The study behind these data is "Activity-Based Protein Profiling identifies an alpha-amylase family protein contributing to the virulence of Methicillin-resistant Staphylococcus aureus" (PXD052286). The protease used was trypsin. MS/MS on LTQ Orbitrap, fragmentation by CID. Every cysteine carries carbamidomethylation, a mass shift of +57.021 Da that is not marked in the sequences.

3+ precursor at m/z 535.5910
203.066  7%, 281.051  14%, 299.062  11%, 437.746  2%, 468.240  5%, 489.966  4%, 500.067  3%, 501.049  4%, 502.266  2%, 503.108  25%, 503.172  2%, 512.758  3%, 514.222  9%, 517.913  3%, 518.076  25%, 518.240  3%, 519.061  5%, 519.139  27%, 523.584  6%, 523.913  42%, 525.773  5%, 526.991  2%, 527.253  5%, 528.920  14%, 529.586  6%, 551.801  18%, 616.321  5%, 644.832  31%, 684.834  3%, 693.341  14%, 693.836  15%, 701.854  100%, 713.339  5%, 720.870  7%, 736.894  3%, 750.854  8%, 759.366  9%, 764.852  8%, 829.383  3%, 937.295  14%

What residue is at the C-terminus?
K, that is, lysine.

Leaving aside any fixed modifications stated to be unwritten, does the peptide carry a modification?
Nope.

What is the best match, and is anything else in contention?
SDNGEVEMTERPIK (confidence 99%)

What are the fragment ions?
203.07,b(2)
437.75,y(7)++
468.24,y(12)+++
502.27,y(8)++
503.17,b(5)
518.24,internal-MTER
529.59,p-H2O+++
551.80,y(9)++
616.32,y(10)++
644.83,y(11)++
693.34,y(12)-NH3++
693.84,y(12)-NH3++ 13C
701.85,y(12)++
750.85,y(13)-NH3++
759.37,y(13)++